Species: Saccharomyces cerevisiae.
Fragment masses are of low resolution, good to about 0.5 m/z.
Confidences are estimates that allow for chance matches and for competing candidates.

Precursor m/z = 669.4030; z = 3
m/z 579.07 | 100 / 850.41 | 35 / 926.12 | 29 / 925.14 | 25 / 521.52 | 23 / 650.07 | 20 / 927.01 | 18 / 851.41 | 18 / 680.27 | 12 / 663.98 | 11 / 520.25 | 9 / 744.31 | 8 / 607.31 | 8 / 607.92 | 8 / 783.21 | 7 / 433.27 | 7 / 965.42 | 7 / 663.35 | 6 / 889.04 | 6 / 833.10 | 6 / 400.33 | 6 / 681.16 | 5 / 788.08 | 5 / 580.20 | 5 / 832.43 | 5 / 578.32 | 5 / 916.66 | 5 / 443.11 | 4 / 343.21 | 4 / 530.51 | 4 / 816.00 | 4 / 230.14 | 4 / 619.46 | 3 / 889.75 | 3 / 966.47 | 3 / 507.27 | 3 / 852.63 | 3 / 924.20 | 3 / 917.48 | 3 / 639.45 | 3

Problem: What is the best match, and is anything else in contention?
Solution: [+229.1629]-LVK[+229.1629]IEDGIC[+57.0215]SGK[+229.1629]
Match confidence: 99%

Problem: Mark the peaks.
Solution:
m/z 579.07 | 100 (b6(2+)) / 850.41 | 35 (y6) / 926.12 | 29 (none) / 925.14 | 25 (none) / 521.52 | 23 (b5(2+)) / 650.07 | 20 (none) / 927.01 | 18 (none) / 851.41 | 18 (y6 M+1) / 680.27 | 12 (y4) / 663.98 | 11 (b8(2+)) / 520.25 | 9 (y3) / 744.31 | 8 (b9(2+)) / 607.31 | 8 (b7(2+)) / 607.92 | 8 (none) / 783.21 | 7 (none) / 433.27 | 7 (y2) / 965.42 | 7 (y7) / 663.35 | 6 (none) / 889.04 | 6 (none) / 833.10 | 6 (none) / 400.33 | 6 (b3(2+)) / 681.16 | 5 (y4 M+1) / 788.08 | 5 (none) / 580.20 | 5 (none) / 832.43 | 5 (none) / 578.32 | 5 (none) / 916.66 | 5 (none) / 443.11 | 4 (none) / 343.21 | 4 (b1) / 530.51 | 4 (none) / 816.00 | 4 (b11(2+)) / 230.14 | 4 (none) / 619.46 | 3 (none) / 889.75 | 3 (none) / 966.47 | 3 (y7 M+1) / 507.27 | 3 (none) / 852.63 | 3 (none) / 924.20 | 3 (none) / 917.48 | 3 (none) / 639.45 | 3 (none)

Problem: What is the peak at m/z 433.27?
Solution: Ion: y2. m/z: 433.27. Corresponds to the last 2 residues (GK), charge 1+.